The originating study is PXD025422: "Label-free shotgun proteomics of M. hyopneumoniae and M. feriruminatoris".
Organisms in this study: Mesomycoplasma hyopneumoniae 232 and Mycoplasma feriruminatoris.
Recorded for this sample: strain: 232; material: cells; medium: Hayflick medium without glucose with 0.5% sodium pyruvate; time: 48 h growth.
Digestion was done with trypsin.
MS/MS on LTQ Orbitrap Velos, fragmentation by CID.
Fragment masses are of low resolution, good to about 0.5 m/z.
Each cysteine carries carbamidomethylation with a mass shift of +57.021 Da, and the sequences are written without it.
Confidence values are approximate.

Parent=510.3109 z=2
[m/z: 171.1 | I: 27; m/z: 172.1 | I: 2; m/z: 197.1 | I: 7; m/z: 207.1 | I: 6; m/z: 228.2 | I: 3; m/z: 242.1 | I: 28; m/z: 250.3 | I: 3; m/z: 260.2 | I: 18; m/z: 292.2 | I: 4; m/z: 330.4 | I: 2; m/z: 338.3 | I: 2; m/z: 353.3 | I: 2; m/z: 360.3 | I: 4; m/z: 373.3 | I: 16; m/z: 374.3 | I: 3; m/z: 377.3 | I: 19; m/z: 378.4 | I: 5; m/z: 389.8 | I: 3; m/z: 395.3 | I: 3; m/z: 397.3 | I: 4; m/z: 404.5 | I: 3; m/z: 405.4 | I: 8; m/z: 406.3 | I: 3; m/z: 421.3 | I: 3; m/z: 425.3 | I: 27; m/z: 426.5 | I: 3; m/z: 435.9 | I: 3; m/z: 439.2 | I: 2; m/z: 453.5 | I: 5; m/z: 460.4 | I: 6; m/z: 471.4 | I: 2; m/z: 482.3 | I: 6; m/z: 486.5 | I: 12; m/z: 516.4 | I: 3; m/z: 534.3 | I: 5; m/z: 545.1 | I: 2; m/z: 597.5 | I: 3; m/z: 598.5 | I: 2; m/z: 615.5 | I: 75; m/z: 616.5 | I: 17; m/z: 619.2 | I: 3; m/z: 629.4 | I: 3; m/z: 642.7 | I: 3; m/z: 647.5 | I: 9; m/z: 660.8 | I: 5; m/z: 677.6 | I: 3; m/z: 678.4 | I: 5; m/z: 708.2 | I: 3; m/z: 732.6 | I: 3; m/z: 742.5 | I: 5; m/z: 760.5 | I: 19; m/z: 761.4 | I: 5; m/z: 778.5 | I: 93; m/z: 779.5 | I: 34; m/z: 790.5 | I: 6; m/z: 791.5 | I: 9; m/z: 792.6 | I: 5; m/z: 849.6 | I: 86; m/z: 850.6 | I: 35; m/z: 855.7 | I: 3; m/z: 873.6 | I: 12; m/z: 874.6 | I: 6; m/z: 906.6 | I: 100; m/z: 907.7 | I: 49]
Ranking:
- LGAYELLLK [0.99]
Chemical formula: C49H82N10O13
Calculated mass: 1018.6063 Da
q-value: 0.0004
Taxon: Bos taurus
Measured neutral mass: 1018.607 Da
Specificity: one end was not made by the enzyme
Order taken from the database: none
Identified fragments:
- y2, 260.2
- y3, 373.3
- y4, 486.5
- y5, 615.5
- y6, 778.5
- y6(2+), 389.8
- y7, 849.6
- y7(2+), 425.3
- y8, 906.6
- b2, 171.1
- b3, 242.1
- b4, 405.4
- b5, 534.3
- b6, 647.5
- b7, 760.5
- b8, 873.6
- y5-H2O, 597.5
- b6-H2O, 629.4
- b7-H2O, 742.5
- a4, 377.3
- y3+i, 374.3
- b4+i, 406.3
- y5+i, 616.5
- b7+i, 761.4
- y6+i, 779.5
- y7+i, 850.6
- b8+i, 874.6
- y8+i, 907.7